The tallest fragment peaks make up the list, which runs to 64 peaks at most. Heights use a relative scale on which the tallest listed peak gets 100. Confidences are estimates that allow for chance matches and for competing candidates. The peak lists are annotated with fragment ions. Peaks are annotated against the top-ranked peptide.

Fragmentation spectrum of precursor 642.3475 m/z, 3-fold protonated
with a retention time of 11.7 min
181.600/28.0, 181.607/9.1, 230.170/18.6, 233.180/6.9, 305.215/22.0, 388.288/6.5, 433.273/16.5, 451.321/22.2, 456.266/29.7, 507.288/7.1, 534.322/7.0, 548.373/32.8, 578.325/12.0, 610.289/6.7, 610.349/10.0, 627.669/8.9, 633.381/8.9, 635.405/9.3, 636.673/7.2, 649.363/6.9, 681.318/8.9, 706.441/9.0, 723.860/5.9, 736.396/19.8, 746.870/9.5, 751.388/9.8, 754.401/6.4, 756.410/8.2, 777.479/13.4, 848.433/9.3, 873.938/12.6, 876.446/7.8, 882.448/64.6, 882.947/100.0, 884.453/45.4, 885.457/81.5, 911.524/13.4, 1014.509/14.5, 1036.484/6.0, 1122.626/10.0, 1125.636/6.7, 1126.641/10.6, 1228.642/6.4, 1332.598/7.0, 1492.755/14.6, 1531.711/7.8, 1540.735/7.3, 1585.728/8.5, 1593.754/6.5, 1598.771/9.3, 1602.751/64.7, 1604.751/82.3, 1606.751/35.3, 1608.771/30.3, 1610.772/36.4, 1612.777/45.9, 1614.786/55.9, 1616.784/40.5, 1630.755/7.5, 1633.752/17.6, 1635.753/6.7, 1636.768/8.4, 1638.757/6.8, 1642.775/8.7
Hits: no reliable match
Precursor neutral mass: 1924.021 Da

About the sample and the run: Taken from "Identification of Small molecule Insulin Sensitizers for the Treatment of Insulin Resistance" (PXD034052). The analysed material came from Mus musculus. The sample: multiplex: pooled TMTpro-16plex channels of mixed experimental conditions. The peptides result from digestion with trypsin. Instrument: Orbitrap Eclipse, HCD.